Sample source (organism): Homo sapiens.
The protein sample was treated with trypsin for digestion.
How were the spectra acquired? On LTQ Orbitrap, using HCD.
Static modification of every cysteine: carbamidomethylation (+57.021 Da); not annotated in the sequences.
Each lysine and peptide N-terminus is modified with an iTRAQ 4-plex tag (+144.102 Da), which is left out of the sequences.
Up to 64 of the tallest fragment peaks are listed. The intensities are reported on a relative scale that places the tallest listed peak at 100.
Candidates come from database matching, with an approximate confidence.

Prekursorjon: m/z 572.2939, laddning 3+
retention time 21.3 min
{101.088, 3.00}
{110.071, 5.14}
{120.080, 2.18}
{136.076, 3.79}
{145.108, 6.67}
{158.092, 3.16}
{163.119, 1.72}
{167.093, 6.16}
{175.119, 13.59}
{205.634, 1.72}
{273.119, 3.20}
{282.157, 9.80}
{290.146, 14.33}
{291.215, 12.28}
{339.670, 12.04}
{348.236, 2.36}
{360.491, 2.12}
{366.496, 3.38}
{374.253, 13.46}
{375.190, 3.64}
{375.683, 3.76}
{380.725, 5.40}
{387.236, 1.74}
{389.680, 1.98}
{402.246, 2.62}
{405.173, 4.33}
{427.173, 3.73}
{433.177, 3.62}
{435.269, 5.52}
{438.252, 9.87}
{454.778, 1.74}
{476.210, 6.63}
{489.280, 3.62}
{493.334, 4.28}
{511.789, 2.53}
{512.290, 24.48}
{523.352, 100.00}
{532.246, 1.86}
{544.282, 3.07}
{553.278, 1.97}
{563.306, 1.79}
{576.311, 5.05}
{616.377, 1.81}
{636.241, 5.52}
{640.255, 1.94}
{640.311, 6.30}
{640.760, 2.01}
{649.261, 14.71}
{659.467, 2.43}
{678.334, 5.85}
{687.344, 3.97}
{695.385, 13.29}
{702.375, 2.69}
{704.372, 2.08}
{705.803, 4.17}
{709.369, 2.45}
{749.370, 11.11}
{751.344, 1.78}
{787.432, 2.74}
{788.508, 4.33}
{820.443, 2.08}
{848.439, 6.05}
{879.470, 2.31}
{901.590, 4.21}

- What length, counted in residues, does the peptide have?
  12 amino acid residues.

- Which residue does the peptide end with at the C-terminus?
  Lysine (K)

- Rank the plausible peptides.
  1. RFDDAVVQSDM(ox)K 99%

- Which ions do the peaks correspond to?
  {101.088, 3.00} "unassigned"
{110.071, 5.14} "unassigned"
{120.080, 2.18} "imm(F)"
{136.076, 3.79} "unassigned"
{145.108, 6.67} "tag ion"
{158.092, 3.16} "unassigned"
{163.119, 1.72} "unassigned"
{167.093, 6.16} "unassigned"
{175.119, 13.59} "unassigned"
{205.634, 1.72} "unassigned"
{273.119, 3.20} "unassigned"
{282.157, 9.80} "b3(2+)"
{290.146, 14.33} "unassigned"
{291.215, 12.28} "y1"
{339.670, 12.04} "b4(2+)"
{348.236, 2.36} "unassigned"
{360.491, 2.12} "unassigned"
{366.496, 3.38} "unassigned"
{374.253, 13.46} "y2-CH4SO"
{375.190, 3.64} "b5(2+)"
{375.683, 3.76} "y5-H2O(2+)"
{380.725, 5.40} "unassigned"
{387.236, 1.74} "unassigned"
{389.680, 1.98} "unassigned"
{402.246, 2.62} "unassigned"
{405.173, 4.33} "unassigned"
{427.173, 3.73} "unassigned"
{433.177, 3.62} "unassigned"
{435.269, 5.52} "unassigned"
{438.252, 9.87} "y2"
{454.778, 1.74} "unassigned"
{476.210, 6.63} "unassigned"
{489.280, 3.62} "y3-CH4SO"
{493.334, 4.28} "unassigned"
{511.789, 2.53} "unassigned"
{512.290, 24.48} "unassigned"
{523.352, 100.00} "unassigned"
{532.246, 1.86} "unassigned"
{544.282, 3.07} "unassigned"
{553.278, 1.97} "y3"
{563.306, 1.79} "b3"
{576.311, 5.05} "y4-CH4SO"
{616.377, 1.81} "unassigned"
{636.241, 5.52} "unassigned"
{640.255, 1.94} "unassigned"
{640.311, 6.30} "y4"
{640.760, 2.01} "unassigned"
{649.261, 14.71} "unassigned"
{659.467, 2.43} "unassigned"
{678.334, 5.85} "b4"
{687.344, 3.97} "unassigned"
{695.385, 13.29} "unassigned"
{702.375, 2.69} "unassigned"
{704.372, 2.08} "y5-CH4SO"
{705.803, 4.17} "unassigned"
{709.369, 2.45} "unassigned"
{749.370, 11.11} "b5"
{751.344, 1.78} "y5-NH3"
{787.432, 2.74} "unassigned"
{788.508, 4.33} "unassigned"
{820.443, 2.08} "a6"
{848.439, 6.05} "b6"
{879.470, 2.31} "unassigned"
{901.590, 4.21} "unassigned"

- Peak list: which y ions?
  y1, y2, y3 and y4.